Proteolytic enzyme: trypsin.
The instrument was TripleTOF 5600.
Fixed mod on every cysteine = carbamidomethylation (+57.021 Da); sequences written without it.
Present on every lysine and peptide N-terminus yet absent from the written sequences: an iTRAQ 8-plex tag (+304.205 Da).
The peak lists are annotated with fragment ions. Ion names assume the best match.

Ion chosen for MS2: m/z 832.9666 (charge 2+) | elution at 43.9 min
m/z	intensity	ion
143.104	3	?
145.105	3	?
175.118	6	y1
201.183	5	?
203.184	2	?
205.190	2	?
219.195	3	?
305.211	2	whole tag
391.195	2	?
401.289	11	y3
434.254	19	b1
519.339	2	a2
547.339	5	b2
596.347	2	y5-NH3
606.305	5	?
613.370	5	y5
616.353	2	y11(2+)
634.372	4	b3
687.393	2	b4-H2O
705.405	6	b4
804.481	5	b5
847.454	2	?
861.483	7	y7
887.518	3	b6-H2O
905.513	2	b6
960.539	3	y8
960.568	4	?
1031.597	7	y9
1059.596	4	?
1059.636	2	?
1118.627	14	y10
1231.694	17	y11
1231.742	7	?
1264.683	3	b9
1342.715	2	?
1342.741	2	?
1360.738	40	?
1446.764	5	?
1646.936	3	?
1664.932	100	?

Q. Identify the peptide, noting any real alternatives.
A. ELSAVTFPDIIR (99%)

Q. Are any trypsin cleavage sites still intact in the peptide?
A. None.

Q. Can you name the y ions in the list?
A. y1, y3, y5, y7, y8, y9, y10 and y11.

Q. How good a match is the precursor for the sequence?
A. With a calculated m/z of 832.9799, the error comes to -15.9 ppm.